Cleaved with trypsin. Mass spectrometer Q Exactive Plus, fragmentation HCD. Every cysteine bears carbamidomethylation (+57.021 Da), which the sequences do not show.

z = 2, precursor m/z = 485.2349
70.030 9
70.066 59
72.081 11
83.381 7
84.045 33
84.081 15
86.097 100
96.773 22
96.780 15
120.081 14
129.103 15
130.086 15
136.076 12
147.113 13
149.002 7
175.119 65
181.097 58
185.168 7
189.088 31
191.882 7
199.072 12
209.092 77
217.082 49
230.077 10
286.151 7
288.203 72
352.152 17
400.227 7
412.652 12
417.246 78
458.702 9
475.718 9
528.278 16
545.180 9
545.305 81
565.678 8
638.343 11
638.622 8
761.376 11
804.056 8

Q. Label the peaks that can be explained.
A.
y1	175.119
y2	288.203
y3	417.246
y4	545.305
y6	761.376
b2	209.092
y4-NH3	528.278
a1	84.045
a2	181.097
int SE-CO	189.088
int SE-H2O	199.072
int SE	217.082
Imm-P	70.066
Imm-L/I	86.097

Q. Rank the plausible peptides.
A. (pyro)-QPSEQELR
Estimated confidence: very strong

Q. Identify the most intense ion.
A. The signal at m/z 86.097 corresponds to Imm-L/I, namely the immonium ion of leucine or isoleucine.